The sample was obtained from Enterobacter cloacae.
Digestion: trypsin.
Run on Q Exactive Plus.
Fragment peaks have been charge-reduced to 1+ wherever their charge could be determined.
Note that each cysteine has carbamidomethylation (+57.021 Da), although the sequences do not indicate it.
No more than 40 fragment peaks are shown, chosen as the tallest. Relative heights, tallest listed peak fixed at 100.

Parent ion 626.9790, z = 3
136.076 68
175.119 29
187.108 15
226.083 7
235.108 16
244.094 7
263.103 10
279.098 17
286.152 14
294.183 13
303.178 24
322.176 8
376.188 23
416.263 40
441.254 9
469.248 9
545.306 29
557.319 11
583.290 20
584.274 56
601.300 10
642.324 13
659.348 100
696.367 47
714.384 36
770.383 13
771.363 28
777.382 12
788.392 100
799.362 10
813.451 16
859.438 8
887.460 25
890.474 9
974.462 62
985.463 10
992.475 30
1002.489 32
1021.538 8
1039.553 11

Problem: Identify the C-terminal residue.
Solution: R, that is, arginine.

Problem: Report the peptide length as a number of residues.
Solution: The peptide has 15 residues.

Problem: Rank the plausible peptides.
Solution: QPIFDLYDVENEIQR [secure]

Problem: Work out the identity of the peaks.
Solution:
  175.119 y(1)
  303.178 y(2)
  416.263 y(3)
  545.306 y(4)
  659.348 y(5)
  788.392 y(6)
  887.460 y(7)
  1002.489 y(8)
  601.300 b(5)
  714.384 b(6)
  992.475 b(8)
  286.152 y(2)-NH3
  642.324 y(5)-NH3
  770.383 y(6)-H2O
  771.363 y(6)-NH3
  985.463 y(8)-NH3
  322.176 b(3)-NH3
  469.248 b(4)-NH3
  584.274 b(5)-NH3
  696.367 b(6)-H2O
  859.438 b(7)-H2O
  974.462 b(8)-H2O
  226.083 EN-H2O internal
  235.108 FD-CO internal
  244.094 EN internal
  263.103 FD internal
  279.098 YD internal
  376.188 IFD internal
  136.076 Y immonium

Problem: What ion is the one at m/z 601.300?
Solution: At m/z 601.300: b(5), corresponding to the first 5 residues (QPIFD), charge 1+.

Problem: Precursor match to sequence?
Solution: From the calculated m/z, 626.9793, an error of -0.4 ppm follows.

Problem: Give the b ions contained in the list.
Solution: b5, b6 and b8.